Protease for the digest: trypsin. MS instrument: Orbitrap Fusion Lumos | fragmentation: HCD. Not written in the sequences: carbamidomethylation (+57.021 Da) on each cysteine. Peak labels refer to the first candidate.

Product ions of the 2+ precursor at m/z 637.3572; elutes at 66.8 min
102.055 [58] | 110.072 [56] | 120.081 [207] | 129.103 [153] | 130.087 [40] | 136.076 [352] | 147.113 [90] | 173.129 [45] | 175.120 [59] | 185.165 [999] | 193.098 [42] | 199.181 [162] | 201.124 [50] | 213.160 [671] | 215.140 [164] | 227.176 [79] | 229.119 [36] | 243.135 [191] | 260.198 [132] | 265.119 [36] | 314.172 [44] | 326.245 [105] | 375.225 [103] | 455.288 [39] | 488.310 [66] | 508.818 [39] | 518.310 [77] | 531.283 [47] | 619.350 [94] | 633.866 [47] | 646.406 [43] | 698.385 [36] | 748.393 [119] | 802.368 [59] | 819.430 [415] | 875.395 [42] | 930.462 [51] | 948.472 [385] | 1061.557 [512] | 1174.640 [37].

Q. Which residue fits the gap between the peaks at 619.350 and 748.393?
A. The gap comes to 129.043. The residue that fits is glutamate (E), residue mass 129.043.

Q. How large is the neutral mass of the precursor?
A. The expression (m/z − 1.00728) × 2 evaluates to 1272.700 Da.

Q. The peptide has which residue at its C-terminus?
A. It is lysine (K).

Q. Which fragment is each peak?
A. 102.055 [imm(E)] | 129.103 [y1-18] | 130.087 [y1-17] | 147.113 [y1] | 185.165 [a2] | 199.181 [LL-28 internal] | 201.124 [LD-28 internal] | 213.160 [b2] | 215.140 [LE-28 internal] | 227.176 [LL internal] | 229.119 [LD internal] | 243.135 [LE internal] | 260.198 [y2] | 314.172 [LEA internal] | 326.245 [b3] | 375.225 [y3] | 455.288 [b4] | 488.310 [y4] | 531.283 [y9^2] | 619.350 [y5] | 748.393 [y6] | 819.430 [y7] | 930.462 [y8-18] | 948.472 [y8] | 1061.557 [y9] | 1174.640 [y10]

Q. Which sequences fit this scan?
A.
- VLLEAEMLDLK - near certain, 99%

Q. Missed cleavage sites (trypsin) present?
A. No site was missed.

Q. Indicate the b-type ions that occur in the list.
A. b2, b3 and b4.